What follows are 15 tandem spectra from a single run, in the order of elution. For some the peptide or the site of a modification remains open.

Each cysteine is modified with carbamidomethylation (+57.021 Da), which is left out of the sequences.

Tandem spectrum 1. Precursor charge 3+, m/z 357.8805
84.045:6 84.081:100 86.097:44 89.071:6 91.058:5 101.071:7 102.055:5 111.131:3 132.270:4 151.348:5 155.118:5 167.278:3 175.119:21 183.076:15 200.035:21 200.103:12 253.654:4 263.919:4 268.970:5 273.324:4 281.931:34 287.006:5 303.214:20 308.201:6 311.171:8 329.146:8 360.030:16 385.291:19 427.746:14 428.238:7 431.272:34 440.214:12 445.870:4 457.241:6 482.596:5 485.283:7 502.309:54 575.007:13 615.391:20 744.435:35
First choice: KAQELAQKR
Confidence: very strong
Calculated mass: 1070.6196 Da
Mass error: +0.0 ppm
Interpreted peaks: y1+ at 175.119, y2+ at 303.214, y3+ at 431.272, y4+ at 502.309, y5+ at 615.391, y5++ at 308.201, y6+ at 744.435, b4+ at 457.241, y4-NH3+ at 485.283, y7-H2O++ at 427.746, y7-NH3++ at 428.238, b3-NH3+ at 311.171, b4-NH3+ at 440.214, internal AQ at 200.103, internal AQE at 329.146, imm. E-H2O at 84.045, imm. K-NH3 at 84.081, imm. L/I at 86.097, imm. Q at 101.071, imm. E at 102.055

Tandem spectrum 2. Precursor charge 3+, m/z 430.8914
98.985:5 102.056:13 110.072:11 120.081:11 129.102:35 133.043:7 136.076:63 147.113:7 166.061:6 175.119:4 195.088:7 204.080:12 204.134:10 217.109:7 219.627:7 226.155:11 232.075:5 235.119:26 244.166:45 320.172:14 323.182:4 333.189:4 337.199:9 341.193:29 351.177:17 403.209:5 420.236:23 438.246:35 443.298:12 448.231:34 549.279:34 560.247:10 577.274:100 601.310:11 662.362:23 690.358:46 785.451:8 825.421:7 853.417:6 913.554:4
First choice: RYQELYPHGK
Confidence: very strong
Calculated mass: 1289.6517 Da
Mass error: +0.5 ppm
Interpreted peaks: y1+ at 147.113, y2+ at 204.134, y3+ at 341.193, y4+ at 438.246, y4++ at 219.627, y5+ at 601.310, b2+ at 320.172, b3+ at 448.231, b4+ at 577.274, b5+ at 690.358, b6+ at 853.417, y1-H2O+ at 129.102, y3-H2O+ at 323.182, y7-H2O+ at 825.421, b4-NH3+ at 560.247, a3+ at 420.236, a4+ at 549.279, a5+ at 662.362, internal HG at 195.088, internal PH at 235.119, imm. E at 102.056, imm. H at 110.072, imm. Y at 136.076

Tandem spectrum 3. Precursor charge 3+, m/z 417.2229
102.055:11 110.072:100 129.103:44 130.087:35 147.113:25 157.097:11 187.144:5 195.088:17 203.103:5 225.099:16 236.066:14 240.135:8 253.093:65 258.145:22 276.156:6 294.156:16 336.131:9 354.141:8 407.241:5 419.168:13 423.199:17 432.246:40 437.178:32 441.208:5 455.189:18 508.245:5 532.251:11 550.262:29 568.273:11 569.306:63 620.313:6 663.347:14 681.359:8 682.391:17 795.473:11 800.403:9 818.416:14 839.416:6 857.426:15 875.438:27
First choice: DHTTIIHGVEK
Confidence: very strong
Calculated mass: 1248.6463 Da
Mass error: +0.5 ppm
Interpreted peaks: y1+ at 147.113, y2+ at 276.156, y4+ at 432.246, y5+ at 569.306, y6+ at 682.391, y7+ at 795.473, b2+ at 253.093, b3+ at 354.141, b4+ at 455.189, b5+ at 568.273, b6+ at 681.359, b7+ at 818.416, b8+ at 875.438, y1-H2O+ at 129.103, y1-NH3+ at 130.087, y2-H2O+ at 258.145, b3-H2O+ at 336.131, b4-H2O+ at 437.178, b5-H2O+ at 550.262, b6-H2O+ at 663.347, b7-H2O+ at 800.403, b8-H2O+ at 857.426, a2+ at 225.099, internal GV at 157.097, internal HG at 195.088, internal TT at 203.103, internal HGV at 294.156, internal IHGV at 407.241, internal HGVE at 423.199, imm. E at 102.055, imm. H at 110.072

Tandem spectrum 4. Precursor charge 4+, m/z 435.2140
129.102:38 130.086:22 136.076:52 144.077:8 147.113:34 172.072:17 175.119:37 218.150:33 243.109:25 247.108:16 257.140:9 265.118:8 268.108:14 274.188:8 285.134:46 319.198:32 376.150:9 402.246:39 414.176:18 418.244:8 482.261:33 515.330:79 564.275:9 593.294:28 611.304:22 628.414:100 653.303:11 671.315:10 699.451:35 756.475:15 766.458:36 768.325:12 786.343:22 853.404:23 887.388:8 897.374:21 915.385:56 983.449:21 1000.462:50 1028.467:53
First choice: FHEKEDELVEYTAK
Confidence: very strong
Calculated mass: 1736.8257 Da
Mass error: +0.7 ppm
Interpreted peaks: y1+ at 147.113, y2+ at 218.150, y3+ at 319.198, y4+ at 482.261, y5+ at 611.304, b2+ at 285.134, b3+ at 414.176, b5+ at 671.315, b6+ at 786.343, b7+ at 915.385, b8+ at 1028.467, b9++ at 564.275, y1-H2O+ at 129.102, y1-NH3+ at 130.086, y5-H2O+ at 593.294, b5-H2O+ at 653.303, b6-H2O+ at 768.325, b7-H2O+ at 897.374, a2+ at 257.140, a7+ at 887.388, internal YT-H2O at 247.108, internal YT at 265.118, imm. Y at 136.076
Likely also present: NGALIQVR, 2+, precursor 435.76. Ions: b2+ at 172.072, y1+ at 175.119, b3+ at 243.109, y2+ at 274.188, y3+ at 402.246, y4+ at 515.330, y5+ at 628.414, y6+ at 699.451, y7+ at 756.475

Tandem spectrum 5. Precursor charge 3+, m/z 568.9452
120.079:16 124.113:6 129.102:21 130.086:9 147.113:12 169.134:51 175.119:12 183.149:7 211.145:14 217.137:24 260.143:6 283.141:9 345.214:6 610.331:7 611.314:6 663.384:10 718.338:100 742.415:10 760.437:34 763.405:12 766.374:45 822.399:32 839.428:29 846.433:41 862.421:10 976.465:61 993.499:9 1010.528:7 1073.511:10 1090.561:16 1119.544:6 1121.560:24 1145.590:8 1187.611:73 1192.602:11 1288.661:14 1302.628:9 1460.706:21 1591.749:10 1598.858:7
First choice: LMGDTPLMKPTETDR
Confidence: strong
Calculated mass: 1703.8222 Da
Mass error: -5.0 ppm
Interpreted peaks: y1+ at 175.119, y6+ at 718.338, y7+ at 846.433, y9+ at 1090.561, y10+ at 1187.611, y11+ at 1288.661, y13+ at 1460.706, y14+ at 1591.749, a2+ at 217.137
Likely also present: DRGPALHDNPVELGGPSVNPTK, 4+, precursor 568.29. Ions: y1+ at 147.113, y3+ at 345.214, b6+ at 610.331, y7+ at 742.415, b8+ at 862.421, b9+ at 976.465, b10+ at 1073.511

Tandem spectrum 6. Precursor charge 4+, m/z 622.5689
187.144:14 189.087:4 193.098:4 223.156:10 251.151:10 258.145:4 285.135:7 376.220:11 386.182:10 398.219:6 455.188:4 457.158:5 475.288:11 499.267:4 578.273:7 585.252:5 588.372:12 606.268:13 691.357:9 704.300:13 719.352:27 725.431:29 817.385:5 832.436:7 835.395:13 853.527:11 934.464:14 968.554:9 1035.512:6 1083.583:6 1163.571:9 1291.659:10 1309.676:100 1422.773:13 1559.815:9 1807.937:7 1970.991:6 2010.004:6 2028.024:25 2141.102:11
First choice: GTSTLGYTFHIPEDDKHIVTQK
Confidence: very strong
Calculated mass: 2486.2442 Da
Mass error: +0.9 ppm
Interpreted peaks: y3+ at 376.220, y4+ at 475.288, y5+ at 588.372, y6+ at 725.431, y7+ at 853.527, y8+ at 968.554, y9+ at 1083.583, y11+ at 1309.676, y12+ at 1422.773, y13+ at 1559.815, y15+ at 1807.937, y16+ at 1970.991, y17+ at 2028.024, y18+ at 2141.102, y2-NH3+ at 258.145, y11-H2O+ at 1291.659, y17-H2O+ at 2010.004, internal TS at 189.087, internal HI-CO at 223.156, internal HI at 251.151, internal FH at 285.135, internal TFH at 386.182, internal FHI at 398.219, internal PEDD at 457.158, internal TFHI at 499.267, internal PEDDK at 585.252

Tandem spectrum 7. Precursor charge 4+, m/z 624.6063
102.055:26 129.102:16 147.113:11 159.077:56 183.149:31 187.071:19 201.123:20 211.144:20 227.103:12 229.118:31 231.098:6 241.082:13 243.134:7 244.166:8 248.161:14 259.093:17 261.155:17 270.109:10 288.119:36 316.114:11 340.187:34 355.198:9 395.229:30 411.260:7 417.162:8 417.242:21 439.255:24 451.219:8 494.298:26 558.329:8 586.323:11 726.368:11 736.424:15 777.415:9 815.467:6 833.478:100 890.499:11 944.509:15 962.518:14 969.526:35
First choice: VEVPLPEKPVEPIVPEIKEEPK
Confidence: weak
Interpreted peaks: y1+ at 147.113, y2+ at 244.166, y8+ at 969.526, b2+ at 229.118, y1-H2O+ at 129.102, y3-H2O+ at 355.198, a2+ at 201.123, imm. E at 102.055
Likely also present: TGEEPLEVFTK, 2+, precursor 625.32. Ions: b2+ at 159.077, y2+ at 248.161, b3+ at 288.119, y3+ at 395.229, b4+ at 417.162, y4+ at 494.298, y6+ at 736.424, y7+ at 833.478, y8+ at 962.518

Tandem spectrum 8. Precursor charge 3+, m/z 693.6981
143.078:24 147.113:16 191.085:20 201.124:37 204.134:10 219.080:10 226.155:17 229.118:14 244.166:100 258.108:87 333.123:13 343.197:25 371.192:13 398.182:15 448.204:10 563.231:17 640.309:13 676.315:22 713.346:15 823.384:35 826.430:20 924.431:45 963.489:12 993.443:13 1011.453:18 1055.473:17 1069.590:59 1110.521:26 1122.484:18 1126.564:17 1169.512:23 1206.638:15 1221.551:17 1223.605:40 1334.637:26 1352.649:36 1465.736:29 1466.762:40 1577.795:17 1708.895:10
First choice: AADILEPYHPNVSDTVIPK
Confidence: strong
Calculated mass: 2078.0684 Da
Mass error: +1.9 ppm
Interpreted peaks: y1+ at 147.113, y2+ at 244.166, y10+ at 1069.590, y11+ at 1206.638, y13+ at 1466.762, y15+ at 1708.895, b3+ at 258.108, b4+ at 371.192, y2-H2O+ at 226.155, y14-H2O+ at 1577.795, a4+ at 343.197, internal PYH at 398.182

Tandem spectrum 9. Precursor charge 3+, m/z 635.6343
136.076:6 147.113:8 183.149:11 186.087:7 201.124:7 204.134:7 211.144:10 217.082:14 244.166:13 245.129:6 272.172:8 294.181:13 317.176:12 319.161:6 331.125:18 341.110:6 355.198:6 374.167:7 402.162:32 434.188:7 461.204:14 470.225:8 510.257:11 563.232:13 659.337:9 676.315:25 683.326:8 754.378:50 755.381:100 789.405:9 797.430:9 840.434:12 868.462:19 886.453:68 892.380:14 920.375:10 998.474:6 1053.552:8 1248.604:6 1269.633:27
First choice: IKDGCCWVPLIEDDGK
Confidence: very strong
Calculated mass: 1903.8808 Da
Mass error: +0.1 ppm
Interpreted peaks: y1+ at 147.113, y2+ at 204.134, y3+ at 319.161, y4+ at 434.188, y5+ at 563.232, y6+ at 676.315, y7+ at 789.405, y8+ at 886.453, b7+ at 920.375, a7+ at 892.380, internal PLIEDD at 683.326

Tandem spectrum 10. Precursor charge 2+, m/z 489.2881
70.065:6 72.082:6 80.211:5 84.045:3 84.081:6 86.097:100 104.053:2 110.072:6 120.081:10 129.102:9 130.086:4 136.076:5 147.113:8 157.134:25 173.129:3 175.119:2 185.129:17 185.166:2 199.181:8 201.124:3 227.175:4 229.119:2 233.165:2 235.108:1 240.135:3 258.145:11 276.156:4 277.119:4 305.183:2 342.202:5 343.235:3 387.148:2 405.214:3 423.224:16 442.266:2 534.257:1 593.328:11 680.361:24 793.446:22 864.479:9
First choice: LALSGIFEK
Confidence: very strong
Calculated mass: 976.5593 Da
Mass error: +2.4 ppm
Interpreted peaks: y1+ at 147.113, y2+ at 276.156, y3+ at 423.224, y5+ at 593.328, y6+ at 680.361, y7+ at 793.446, y8+ at 864.479, b2+ at 185.129, b5+ at 442.266, y1-H2O+ at 129.102, y1-NH3+ at 130.086, y2-H2O+ at 258.145, y3-H2O+ at 405.214, a2+ at 157.134, internal LS-CO at 173.129, internal LS at 201.124, internal FE at 277.119, imm. E-H2O at 84.045, imm. K-NH3 at 84.081, imm. L/I at 86.097, imm. F at 120.081

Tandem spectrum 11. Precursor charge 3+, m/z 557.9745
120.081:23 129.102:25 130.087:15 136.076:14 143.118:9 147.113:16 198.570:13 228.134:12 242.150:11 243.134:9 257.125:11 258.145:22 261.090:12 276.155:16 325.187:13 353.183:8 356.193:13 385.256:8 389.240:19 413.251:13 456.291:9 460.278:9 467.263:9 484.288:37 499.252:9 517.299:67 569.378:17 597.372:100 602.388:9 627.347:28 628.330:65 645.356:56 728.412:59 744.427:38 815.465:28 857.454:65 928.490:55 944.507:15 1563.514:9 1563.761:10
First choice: KGNIALMEAVQGALEK
Confidence: very strong
Calculated mass: 1670.9025 Da
Mass error: -0.5 ppm
Interpreted peaks: y1+ at 147.113, y2+ at 276.155, y3+ at 389.240, y4+ at 460.278, y5+ at 517.299, y6+ at 645.356, y7+ at 744.427, y8+ at 815.465, y9+ at 944.507, b4+ at 413.251, b5+ at 484.288, b6+ at 597.372, b7+ at 728.412, b8+ at 857.454, b9+ at 928.490, y1-H2O+ at 129.102, y1-NH3+ at 130.087, y2-H2O+ at 258.145, y6-H2O+ at 627.347, y6-NH3+ at 628.330, b5-NH3+ at 467.263, b7-NH3++ at 356.193, a4+ at 385.256, a5+ at 456.291, a6+ at 569.378, internal NI at 228.134, internal GAL at 242.150, internal LE at 243.134, internal QGA at 257.125, internal ME at 261.090

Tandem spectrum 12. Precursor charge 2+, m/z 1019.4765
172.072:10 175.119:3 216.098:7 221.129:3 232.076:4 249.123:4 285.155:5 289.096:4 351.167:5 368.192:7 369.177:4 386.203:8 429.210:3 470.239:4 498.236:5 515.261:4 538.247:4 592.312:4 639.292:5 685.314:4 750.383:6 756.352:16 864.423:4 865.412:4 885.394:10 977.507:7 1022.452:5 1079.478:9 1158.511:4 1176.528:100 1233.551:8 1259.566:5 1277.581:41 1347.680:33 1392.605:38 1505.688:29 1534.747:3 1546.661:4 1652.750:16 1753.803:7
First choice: GNITFLDTPGHEAFTMMR
Confidence: very strong
Calculated mass: 2036.9448 Da
Mass error: -3.1 ppm
Interpreted peaks: y1+ at 175.119, y4+ at 538.247, y5+ at 685.314, y6+ at 756.352, y7+ at 885.394, y8+ at 1022.452, y9+ at 1079.478, y10+ at 1176.528, y11+ at 1277.581, y11++ at 639.292, y12+ at 1392.605, y13+ at 1505.688, y14+ at 1652.750, y15+ at 1753.803, b2+ at 172.072, b3+ at 285.155, b4+ at 386.203, y10-H2O+ at 1158.511, y11-H2O+ at 1259.566, b4-H2O+ at 368.192, b4-NH3+ at 369.177, b5-H2O+ at 515.261, internal TF-CO at 221.129, internal TF at 249.123
Likely also present: CAGSQWPCIINSASMVGAK, 2+, precursor 1018.97. Ions: b2+ at 232.076, b3+ at 289.096, y6+ at 592.312, y8+ at 750.383, y9+ at 864.423, y10+ at 977.507, y13+ at 1347.680

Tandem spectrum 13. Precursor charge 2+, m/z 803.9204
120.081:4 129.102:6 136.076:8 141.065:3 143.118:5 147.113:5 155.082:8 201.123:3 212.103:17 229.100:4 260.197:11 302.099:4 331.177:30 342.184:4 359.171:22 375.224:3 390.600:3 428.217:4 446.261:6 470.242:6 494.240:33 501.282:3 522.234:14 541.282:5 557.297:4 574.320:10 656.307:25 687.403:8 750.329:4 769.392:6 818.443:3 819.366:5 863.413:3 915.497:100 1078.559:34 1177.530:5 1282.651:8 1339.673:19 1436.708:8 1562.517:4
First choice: GLPGGFYPMIQADIK
Confidence: very strong
Calculated mass: 1605.8225 Da
Mass error: +2.3 ppm
Interpreted peaks: y1+ at 147.113, y2+ at 260.197, y3+ at 375.224, y4+ at 446.261, y5+ at 574.320, y6+ at 687.403, y7+ at 818.443, y8+ at 915.497, y9+ at 1078.559, y11+ at 1282.651, y12+ at 1339.673, y1-H2O+ at 129.102, y5-NH3+ at 557.297, a2+ at 143.118, internal PG at 155.082, internal PGG at 212.103, internal PM at 229.100, internal PMI at 342.184, internal PGGF at 359.171, internal IQAD at 428.217, internal PMIQ at 470.242, internal PGGFY at 522.234, internal PMIQA at 541.282, internal PMIQAD at 656.307, imm. F at 120.081, imm. Y at 136.076

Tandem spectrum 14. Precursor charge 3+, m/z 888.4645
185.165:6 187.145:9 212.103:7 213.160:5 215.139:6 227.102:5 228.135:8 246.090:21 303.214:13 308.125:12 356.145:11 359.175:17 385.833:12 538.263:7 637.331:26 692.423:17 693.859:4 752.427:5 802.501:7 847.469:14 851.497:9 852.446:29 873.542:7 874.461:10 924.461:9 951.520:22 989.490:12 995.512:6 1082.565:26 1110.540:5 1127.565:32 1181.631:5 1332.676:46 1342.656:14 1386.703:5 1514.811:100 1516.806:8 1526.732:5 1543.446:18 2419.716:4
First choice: MNLAWLSGYLPTENEAALLETAKK
Confidence: weak
Interpreted peaks: y7+ at 802.501, y8+ at 873.542, y14+ at 1514.811, b2+ at 246.090, b3+ at 359.175, internal SGY at 308.125

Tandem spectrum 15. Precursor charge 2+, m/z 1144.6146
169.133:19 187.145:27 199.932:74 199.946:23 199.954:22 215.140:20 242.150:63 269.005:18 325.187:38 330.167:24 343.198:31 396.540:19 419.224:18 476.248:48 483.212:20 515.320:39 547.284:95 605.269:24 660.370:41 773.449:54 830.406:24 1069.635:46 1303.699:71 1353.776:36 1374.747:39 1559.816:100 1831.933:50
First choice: IQTICLGQAASMAAVLLAGGSAGK
Confidence: strong
Calculated mass: 2287.2028 Da
Mass error: +5.2 ppm
Interpreted peaks: y5+ at 419.224, y6+ at 476.248, y7+ at 547.284, y8+ at 660.370, y9+ at 773.449, y15+ at 1303.699, y16+ at 1374.747, y18+ at 1559.816, b2+ at 242.150, b3+ at 343.198, b3-H2O+ at 325.187, internal TI-CO at 187.145, internal TI at 215.140

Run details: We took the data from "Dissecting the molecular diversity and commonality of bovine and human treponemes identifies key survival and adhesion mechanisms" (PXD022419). The sample: organism: Treponema phagedenis; material: cell pellet. The proteins were cleaved with trypsin. The mass spectrometer used for acquisition was Q Exactive.